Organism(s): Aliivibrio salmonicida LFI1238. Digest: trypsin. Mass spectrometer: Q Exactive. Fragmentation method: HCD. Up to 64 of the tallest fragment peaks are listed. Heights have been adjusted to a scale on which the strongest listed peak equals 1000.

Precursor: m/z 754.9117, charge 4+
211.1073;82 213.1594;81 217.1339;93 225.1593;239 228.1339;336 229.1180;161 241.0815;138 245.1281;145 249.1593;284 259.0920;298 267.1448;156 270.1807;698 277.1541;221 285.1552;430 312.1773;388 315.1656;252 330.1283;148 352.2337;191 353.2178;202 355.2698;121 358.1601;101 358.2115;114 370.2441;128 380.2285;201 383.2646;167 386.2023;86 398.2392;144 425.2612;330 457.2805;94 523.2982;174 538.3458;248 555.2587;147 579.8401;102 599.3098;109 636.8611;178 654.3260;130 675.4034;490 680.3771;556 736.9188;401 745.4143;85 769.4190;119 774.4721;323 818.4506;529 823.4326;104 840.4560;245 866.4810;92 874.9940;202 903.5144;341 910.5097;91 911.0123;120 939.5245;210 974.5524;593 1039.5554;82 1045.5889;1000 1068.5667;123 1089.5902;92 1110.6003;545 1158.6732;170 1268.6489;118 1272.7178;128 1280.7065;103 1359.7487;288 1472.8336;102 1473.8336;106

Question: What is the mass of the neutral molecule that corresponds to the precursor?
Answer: 3015.618 Da; that is (m/z − 1.00728) times 4.

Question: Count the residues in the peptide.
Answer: Residue count: 29.

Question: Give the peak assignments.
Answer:
211.1073	VE-H2O internal
213.1594	VI internal
228.1339	NI internal
229.1180	VE internal
241.0815	EE-H2O internal
249.1593	LY-CO internal
259.0920	EE internal
270.1807	b3
277.1541	LY internal
285.1552	IGGG internal
312.1773	y2
315.1656	LSN internal
330.1283	EEA internal
355.2698	a4
358.1601	VEE internal
383.2646	b4
386.2023	NTAV internal
425.2612	y3
523.2982	y9++
538.3458	y4
579.8401	y10++
636.8611	y11++
675.4034	y5
680.3771	y12++
736.9188	y13++
769.4190	b9
774.4721	y6
818.4506	y14++
823.4326	b10-NH3
840.4560	b10
866.4810	y15-NH3++
874.9940	y15++
903.5144	y7
910.5097	y16++
911.0123	y16++ iso1
939.5245	b11
974.5524	y8
1039.5554	y18++
1045.5889	y9
1068.5667	b12
1158.6732	y10
1268.6489	b14
1272.7178	y11
1359.7487	y12
1472.8336	y13
1473.8336	y13 iso1

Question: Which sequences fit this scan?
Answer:
  VAVIGGGNTAVEEALYLSNIAAEVHLIHR (99%)

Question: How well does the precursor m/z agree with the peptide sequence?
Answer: We calculate m/z 754.9108, so the error is +1.2 ppm.